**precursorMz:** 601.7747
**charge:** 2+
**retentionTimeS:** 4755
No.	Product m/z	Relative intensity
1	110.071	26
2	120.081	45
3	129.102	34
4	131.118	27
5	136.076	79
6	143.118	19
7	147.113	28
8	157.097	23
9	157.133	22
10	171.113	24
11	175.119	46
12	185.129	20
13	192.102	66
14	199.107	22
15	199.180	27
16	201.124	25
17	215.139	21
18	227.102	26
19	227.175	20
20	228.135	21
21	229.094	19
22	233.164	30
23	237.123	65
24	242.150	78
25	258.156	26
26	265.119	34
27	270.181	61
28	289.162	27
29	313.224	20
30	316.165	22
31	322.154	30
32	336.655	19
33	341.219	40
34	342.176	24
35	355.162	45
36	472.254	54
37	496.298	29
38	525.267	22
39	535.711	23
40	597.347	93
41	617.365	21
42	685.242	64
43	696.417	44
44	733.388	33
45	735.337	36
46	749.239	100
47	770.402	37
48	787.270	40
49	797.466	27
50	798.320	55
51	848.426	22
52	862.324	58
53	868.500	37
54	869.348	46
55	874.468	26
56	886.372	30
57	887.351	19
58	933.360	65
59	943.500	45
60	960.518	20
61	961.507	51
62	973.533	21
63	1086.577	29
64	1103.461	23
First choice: VGLAIC[+45.9877]YDM[+15.9949]R (99%)
Theoretical neutral mass: 1201.5294 Da; Precursor error: +4.5 ppm; Matched intensity: 34%; Bonds covered: 7 of 9; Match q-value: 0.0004; Species: Rattus norvegicus; Observed mass: 1201.535 Da; Order taken from the database: C6-D8
Interpreted peaks: {"y1+": 175.119, "y2+": 322.154, "y5+": 749.239, "y6+": 862.324, "y7+": 933.360, "y9+": 1103.461, "b2+": 157.097, "b3+": 270.181, "b4+": 341.219, "y2-CH4SO+": 258.156, "y5-CH4SO+": 685.242, "y6-CH4SO+": 798.320, "a2+": 129.102, "a4+": 313.224, "int. GLA": 242.150, "Imm-Y": 136.076}

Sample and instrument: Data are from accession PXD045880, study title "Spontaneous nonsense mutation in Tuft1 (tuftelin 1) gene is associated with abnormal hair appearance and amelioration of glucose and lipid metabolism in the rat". Sampled organism(s): Rattus norvegicus. Sample details: strain: BXH6 recombinant inbred; material: liver; genotype: wild type. Proteins were proteolysed with trypsin. Tandem mass spectra were obtained on Orbitrap Exploris 480 by means of HCD fragmentation.